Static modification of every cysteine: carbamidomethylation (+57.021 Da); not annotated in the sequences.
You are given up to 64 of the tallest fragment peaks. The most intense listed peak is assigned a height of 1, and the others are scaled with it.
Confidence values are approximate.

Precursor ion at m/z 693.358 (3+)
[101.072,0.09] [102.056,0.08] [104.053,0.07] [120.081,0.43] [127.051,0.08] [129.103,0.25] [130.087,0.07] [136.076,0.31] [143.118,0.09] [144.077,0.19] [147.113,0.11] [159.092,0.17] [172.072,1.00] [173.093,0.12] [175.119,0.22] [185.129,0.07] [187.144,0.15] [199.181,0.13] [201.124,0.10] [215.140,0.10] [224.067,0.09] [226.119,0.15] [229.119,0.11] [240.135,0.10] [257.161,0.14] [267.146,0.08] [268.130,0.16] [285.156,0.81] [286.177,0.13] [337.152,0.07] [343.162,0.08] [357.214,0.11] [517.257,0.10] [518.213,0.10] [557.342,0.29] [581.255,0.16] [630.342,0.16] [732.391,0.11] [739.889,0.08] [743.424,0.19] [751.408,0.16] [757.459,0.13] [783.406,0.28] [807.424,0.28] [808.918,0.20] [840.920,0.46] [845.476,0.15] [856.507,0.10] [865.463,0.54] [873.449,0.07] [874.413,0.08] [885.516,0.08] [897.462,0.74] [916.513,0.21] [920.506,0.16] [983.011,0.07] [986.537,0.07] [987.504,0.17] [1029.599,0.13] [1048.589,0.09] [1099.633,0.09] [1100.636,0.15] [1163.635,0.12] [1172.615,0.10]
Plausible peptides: {"NGILDSSEVDKIILQM(ox)MR": "55%", "NGILDSSEVDKIILQMM(ox)R": "40%"}
The doubt is over which residue is modified.
Source protein: Diacylglycerol kinase alpha (DGKA, P23743) | Protein positions: 127-144 | Precursor neutral mass: 2077.052 Da
Annotation under the best match:
101.072	imm(Q)
102.056	imm(E)
104.053	imm(M)
144.077	a2
172.072	b2
175.119	y1
201.124	LD-CO internal
229.119	LD internal
257.161	a3
267.146	b3-H2O
268.130	b3-NH3
285.156	b3
357.214	DKI internal
517.257	y4-CH4SO
581.255	y4
630.342	y5-CH4SO
739.889	y12 2+
743.424	y6-CH4SO
751.408	y13-CH4SO 2+
783.406	y13 2+
807.424	y6
808.918	y14-CH4SO 2+
840.920	y14 2+
856.507	y7-CH4SO
865.463	y15-CH4SO 2+
897.462	y15 2+
920.506	y7
1099.633	y9-CH4SO
1163.635	y9

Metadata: Species: Homo sapiens. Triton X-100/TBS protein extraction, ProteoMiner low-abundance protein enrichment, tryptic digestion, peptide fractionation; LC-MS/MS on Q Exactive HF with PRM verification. Experimental condition: material: bladder tissue; method: LC-MS/MS, Q Exactive HF. Enzyme: trypsin. Fragmentation technique: HCD.